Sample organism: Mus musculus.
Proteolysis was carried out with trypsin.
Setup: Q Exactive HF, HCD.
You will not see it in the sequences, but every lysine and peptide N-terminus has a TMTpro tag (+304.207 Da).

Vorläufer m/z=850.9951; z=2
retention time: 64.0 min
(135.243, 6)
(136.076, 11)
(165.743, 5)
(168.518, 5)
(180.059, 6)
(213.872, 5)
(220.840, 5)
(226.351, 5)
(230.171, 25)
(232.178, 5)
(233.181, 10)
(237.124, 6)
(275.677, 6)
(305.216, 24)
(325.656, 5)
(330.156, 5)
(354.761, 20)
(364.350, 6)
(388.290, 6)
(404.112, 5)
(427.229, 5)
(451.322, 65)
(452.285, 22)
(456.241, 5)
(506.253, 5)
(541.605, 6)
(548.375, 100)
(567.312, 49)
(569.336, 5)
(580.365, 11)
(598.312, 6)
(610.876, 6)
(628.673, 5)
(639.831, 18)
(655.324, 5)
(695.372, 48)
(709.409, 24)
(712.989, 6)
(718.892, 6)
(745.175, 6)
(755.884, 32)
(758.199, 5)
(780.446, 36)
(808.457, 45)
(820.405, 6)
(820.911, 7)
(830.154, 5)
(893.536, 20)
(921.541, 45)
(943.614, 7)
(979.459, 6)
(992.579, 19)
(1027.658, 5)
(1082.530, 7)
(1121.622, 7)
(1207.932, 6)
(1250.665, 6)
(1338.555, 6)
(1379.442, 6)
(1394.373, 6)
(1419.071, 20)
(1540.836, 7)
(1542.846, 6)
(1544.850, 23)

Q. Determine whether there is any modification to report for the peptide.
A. The answer is no.

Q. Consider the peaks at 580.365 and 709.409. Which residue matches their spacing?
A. The interval measures 129.044 and matches glutamate (E), residue mass 129.043.

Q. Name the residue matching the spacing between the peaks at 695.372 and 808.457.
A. Observed difference: 113.085. Matching residue: leucine or isoleucine (L/I). Residue mass: 113.084.

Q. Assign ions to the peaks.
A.
mz,ion
451.322,y1 +K
580.365,y2 +E
709.409,y3 +E
780.446,y4 +A
893.536,y5 +L
452.285,b1 +F
567.312,b2 +D
695.372,b3 +Q
808.457,b4 +L
921.541,b5 +L
992.579,b6 +A
1121.622,b7 +E
1250.665,b8 +E
305.216,tag ion

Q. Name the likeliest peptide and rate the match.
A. {"FDQLLAEEK": "99%"}

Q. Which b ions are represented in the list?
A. b1, b2, b3, b4, b5, b6, b7 and b8.

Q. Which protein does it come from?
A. Myosin-10 (Myh10, Q61879), residues 1453 to 1461; it is shared, with other genes numbering 3.